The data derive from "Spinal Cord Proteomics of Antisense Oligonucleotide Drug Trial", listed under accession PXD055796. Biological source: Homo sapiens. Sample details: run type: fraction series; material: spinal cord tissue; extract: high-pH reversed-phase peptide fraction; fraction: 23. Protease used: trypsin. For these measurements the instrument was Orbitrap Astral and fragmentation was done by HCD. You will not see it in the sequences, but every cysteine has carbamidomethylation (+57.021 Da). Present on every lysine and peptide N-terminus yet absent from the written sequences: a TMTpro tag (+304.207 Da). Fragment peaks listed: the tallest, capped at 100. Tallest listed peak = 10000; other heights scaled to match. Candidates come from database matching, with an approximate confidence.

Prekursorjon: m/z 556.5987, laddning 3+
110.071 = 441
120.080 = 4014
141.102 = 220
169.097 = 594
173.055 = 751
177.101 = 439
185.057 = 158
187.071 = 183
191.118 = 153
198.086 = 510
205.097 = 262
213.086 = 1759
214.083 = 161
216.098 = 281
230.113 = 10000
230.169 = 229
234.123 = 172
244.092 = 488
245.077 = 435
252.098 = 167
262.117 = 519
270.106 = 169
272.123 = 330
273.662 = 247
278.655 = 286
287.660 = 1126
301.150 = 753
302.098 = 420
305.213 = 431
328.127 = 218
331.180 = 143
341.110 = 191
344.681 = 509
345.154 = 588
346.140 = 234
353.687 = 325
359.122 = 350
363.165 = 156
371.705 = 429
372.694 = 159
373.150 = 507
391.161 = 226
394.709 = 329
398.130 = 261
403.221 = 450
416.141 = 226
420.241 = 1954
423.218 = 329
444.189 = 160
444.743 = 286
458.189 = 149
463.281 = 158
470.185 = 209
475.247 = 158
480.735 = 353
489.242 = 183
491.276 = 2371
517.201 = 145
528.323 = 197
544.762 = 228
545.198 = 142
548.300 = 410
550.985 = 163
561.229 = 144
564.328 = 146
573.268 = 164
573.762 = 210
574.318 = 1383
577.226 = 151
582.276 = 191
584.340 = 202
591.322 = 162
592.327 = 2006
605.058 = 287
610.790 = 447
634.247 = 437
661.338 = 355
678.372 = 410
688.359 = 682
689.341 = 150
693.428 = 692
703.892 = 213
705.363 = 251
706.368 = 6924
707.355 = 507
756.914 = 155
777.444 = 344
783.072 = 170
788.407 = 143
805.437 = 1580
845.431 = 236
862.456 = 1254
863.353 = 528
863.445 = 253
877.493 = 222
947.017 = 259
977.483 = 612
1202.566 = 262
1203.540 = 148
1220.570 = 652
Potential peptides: {"DATNVGDEGGFAPN": "99%"}
Modified residues: only the fixed ones | Molecular formula: C64[13C]7H107N17[15N]2O27 | Mass error: -1.0 ppm | Share of listed intensity explained: 73% | Backbone bonds with an ion: 10 of 13 | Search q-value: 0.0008 | Observed mass: 1666.774 Da | Residues the ladder does not order: E8-G10, P13-N14
Annotated peaks: {"imm F": 120.08, "internal AP-CO": 141.10, "internal AP": 169.10, "internal GD": 173.06, "internal GF-CO": 177.10, "internal EG": 187.07, "internal TN-H2O": 198.09, "internal GF": 205.10, "y2-NH3": 213.09, "internal TN": 216.10, "y2": 230.11, "internal EGG": 244.09, "internal DE": 245.08, "internal GGF": 262.12, "internal VGD": 272.12, "y3": 301.15, "internal GDE": 302.10, "tag ion": 305.21, "internal GDEG": 359.12, "internal EGGF": 391.16, "b1": 420.24, "a2": 463.28, "b2": 491.28, "a3": 564.33, "b3-H2O": 574.32, "b3": 592.33, "a4": 678.37, "b4-H2O": 688.36, "b4-NH3": 689.34, "b4": 706.37, "a5": 777.44, "b5-NH3": 788.41, "b5": 805.44, "b6-NH3": 845.43, "b6": 862.46, "y9": 863.35, "b7": 977.48, "b10-H2O": 1202.57, "b10-NH3": 1203.54, "b10": 1220.57}